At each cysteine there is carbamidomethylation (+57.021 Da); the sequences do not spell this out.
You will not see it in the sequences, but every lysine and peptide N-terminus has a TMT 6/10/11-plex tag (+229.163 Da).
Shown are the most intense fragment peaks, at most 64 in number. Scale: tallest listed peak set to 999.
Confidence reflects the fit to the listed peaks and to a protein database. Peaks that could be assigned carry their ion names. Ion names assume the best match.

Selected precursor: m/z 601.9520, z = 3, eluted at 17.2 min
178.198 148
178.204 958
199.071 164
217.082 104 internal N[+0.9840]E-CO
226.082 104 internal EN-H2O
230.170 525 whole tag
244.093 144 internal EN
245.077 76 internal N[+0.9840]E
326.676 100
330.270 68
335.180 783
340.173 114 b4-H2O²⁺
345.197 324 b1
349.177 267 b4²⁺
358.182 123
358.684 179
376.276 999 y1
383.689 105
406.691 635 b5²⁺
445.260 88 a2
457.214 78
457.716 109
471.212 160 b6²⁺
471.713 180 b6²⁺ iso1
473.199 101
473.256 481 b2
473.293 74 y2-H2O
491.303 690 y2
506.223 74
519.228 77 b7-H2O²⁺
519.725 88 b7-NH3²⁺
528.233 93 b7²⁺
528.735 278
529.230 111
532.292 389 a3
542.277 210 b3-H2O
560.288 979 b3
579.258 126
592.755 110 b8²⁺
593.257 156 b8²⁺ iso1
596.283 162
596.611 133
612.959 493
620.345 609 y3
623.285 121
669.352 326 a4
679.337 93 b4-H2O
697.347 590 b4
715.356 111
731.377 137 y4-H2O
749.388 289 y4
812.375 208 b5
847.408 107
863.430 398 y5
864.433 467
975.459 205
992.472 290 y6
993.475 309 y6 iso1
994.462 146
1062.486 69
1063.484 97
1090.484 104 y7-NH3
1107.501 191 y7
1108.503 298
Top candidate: DQSHN[+0.9840]ENEEDK
Match probability: 0.99
Modified residues: deamidation on N5
Formula: C67[13C]8H116N18[15N]2O31
Precursor mass error: +1.0 ppm
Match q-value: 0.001
Protein match: Bifunctional coenzyme A synthase (Coasy, Q9DBL7)
Residues: 319-329
Organism: Mus musculus
Measured neutral mass: 1802.834 Da
Residues the ladder does not order: none

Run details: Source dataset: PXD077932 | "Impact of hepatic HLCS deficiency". Taxonomy: Mus musculus. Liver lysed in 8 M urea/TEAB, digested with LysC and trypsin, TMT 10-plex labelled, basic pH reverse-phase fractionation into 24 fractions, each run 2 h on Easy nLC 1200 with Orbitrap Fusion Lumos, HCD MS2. Experimental condition: run type: fraction series; material: liver; genotype: Hlcs floxed; time: 24 h fasted; tmt mix: eGFP-injected control and iCre-injected Hlcs liver knockout; fraction: 22. Protease for the digest: trypsin. Which instrument and fragmentation? Orbitrap Fusion Lumos and HCD.